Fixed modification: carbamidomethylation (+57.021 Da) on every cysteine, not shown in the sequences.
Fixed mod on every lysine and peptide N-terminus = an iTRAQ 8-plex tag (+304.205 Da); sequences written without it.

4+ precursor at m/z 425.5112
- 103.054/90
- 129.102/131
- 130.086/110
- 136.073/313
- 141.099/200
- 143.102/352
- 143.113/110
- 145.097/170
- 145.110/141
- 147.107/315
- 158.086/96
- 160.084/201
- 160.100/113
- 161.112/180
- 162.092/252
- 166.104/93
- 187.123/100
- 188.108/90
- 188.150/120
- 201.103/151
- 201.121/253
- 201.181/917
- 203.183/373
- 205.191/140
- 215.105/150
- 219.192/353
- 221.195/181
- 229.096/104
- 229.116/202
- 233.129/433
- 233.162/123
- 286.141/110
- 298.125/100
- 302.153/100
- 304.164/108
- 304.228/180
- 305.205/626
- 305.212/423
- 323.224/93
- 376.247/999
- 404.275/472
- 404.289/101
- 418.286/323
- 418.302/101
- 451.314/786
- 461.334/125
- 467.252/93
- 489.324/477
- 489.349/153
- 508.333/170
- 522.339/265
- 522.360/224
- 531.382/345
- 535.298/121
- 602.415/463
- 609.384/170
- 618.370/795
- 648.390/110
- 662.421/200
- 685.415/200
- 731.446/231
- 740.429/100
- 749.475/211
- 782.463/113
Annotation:
451.314: y1
522.360: y2
609.384: y3
740.429: y4
376.247: b1
489.324: b2
602.415: b3
749.475: b4
461.334: a2
305.212: intact tag
Call: AILFLPMSAK, 99%
Mods: only the fixed ones
Molecular formula: C66[13C]14H135N17[15N]2O18S
Matched intensity: 25%
From protein: Fibroblast growth factor 2 (Fgf2, P15655)
Protein's organism: Mus musculus
Neutral mass: 1698.016 Da
Order not fixed by the main ion series: L5-P6

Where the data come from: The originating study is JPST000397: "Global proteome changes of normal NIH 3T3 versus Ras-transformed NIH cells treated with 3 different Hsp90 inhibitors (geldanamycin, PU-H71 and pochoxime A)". Sample origin: Mus musculus. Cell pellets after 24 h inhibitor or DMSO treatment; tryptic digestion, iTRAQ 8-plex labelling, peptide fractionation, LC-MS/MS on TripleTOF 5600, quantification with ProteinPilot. Experimental condition: material: cultured fibroblast cells; time: 24 h treatment; medium: DMEM with 10% fetal bovine serum; mixed in run: normal NIH-3T3 and Ras-transformed NIH-3T3 cells treated with vehicle (DMSO), geldanamycin, PU-H71 or pochoxime A. The sample was digested using trypsin. The spectra were recorded on TripleTOF 5600.